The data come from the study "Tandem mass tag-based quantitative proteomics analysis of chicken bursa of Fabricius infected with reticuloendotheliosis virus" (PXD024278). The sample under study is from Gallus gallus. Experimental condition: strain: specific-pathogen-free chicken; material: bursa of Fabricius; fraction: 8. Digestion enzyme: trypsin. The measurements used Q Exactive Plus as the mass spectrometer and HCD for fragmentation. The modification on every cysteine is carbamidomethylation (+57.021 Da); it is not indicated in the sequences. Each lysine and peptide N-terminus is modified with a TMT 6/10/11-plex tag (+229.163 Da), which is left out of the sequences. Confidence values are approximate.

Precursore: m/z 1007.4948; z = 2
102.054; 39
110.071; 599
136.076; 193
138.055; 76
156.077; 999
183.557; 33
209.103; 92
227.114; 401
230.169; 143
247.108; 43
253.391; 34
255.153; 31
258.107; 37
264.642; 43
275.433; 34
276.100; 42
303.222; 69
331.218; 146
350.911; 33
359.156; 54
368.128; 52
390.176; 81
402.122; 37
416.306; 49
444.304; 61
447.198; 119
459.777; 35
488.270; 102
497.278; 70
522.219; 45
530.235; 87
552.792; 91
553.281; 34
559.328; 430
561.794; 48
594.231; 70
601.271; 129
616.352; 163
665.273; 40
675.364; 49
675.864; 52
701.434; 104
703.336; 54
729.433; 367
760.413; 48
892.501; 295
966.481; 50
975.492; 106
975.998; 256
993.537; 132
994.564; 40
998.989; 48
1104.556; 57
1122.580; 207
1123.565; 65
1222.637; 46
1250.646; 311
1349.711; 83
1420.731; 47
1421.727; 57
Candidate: TLDGIYTEQVAM(ox)GYAH (confidence 99%)
Modified residues: oxidation on M12 | Calculated mass: 2012.9716 Da | Precursor mass error: +1.7 ppm | Share of listed intensity explained: 79% | Backbone bonds with an ion: 15 of 15 | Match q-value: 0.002 | Organism: Gallus gallus | Neutral mass: 2012.975 Da
Matched peaks: 156.077 = y1, 227.114 = y2, 390.176 = y3, 447.198 = y4, 594.231 = y5, 665.273 = y6, 331.218 = b1, 444.304 = b2, 559.328 = b3, 616.352 = b4, 729.433 = b5, 892.501 = b6, 993.537 = b7, 1122.580 = b8, 1250.646 = b9, 1349.711 = b10, 209.103 = y2-18, 530.235 = y5-64, 601.271 = y6-64, 303.222 = a1, 416.306 = a2, 701.434 = a5, 975.492 = precursor-64^2+, 998.989 = precursor-17^2+, 258.107 = internal EQ, 276.100 = internal AM(ox)G, 359.156 = internal TEQ, 368.128 = internal M(ox)GY, 522.219 = internal YTEQ, 102.054 = immonium E, 110.071 = immonium H, 136.076 = immonium Y, 230.169 = tag ion